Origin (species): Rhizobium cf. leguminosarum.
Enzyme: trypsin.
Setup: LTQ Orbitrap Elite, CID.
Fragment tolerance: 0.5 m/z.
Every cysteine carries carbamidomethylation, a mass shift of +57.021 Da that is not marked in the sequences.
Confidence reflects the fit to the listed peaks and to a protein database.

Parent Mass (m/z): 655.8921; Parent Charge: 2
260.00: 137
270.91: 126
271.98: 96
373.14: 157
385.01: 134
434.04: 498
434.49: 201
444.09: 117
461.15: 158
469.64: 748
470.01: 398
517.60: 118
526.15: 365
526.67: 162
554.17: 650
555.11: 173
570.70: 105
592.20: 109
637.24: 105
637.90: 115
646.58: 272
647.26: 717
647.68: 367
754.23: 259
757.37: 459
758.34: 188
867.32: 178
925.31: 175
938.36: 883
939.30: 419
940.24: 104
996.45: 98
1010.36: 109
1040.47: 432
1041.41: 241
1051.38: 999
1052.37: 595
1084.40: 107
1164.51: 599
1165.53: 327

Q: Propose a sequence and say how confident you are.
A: NRPADSLLALIK
Confidence in the match: high, 99%
Also possible: none

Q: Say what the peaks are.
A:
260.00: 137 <y2>
270.91: 126 <b2>
271.98: 96 <n/a>
373.14: 157 <y3>
385.01: 134 <n/a>
434.04: 498 <b8²⁺>
434.49: 201 <n/a>
444.09: 117 <y4>
461.15: 158 <n/a>
469.64: 748 <b9²⁺>
470.01: 398 <n/a>
517.60: 118 <n/a>
526.15: 365 <a5 or b10²⁺>
526.67: 162 <n/a>
554.17: 650 <b5>
555.11: 173 <b5 13C>
570.70: 105 <n/a>
592.20: 109 <n/a>
637.24: 105 <n/a>
637.90: 115 <n/a>
646.58: 272 <prec-H2O²⁺>
647.26: 717 <n/a>
647.68: 367 <n/a>
754.23: 259 <b7>
757.37: 459 <y7>
758.34: 188 <y7 13C>
867.32: 178 <b8>
925.31: 175 <n/a>
938.36: 883 <b9>
939.30: 419 <b9 13C>
940.24: 104 <n/a>
996.45: 98 <n/a>
1010.36: 109 <n/a>
1040.47: 432 <y10>
1041.41: 241 <y10 13C>
1051.38: 999 <b10>
1052.37: 595 <b10 13C>
1084.40: 107 <n/a>
1164.51: 599 <b11>
1165.53: 327 <b11 13C>

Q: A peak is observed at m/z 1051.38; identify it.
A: The ion b10 gives the peak at m/z 1051.38; it corresponds to the first 10 residues (NRPADSLLAL), charge 1+.

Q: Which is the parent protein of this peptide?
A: Aromatic-amino-acid transaminase (GGE16_004592, A0AAE2SZD1, Rhizobium leguminosarum), residues 7 to 18 (shared; other genes: 3).

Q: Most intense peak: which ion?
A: The peak at m/z 1051.38 is the ion b10, which here means the first 10 residues (NRPADSLLAL), charge 1+.

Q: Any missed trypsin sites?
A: Count: 0.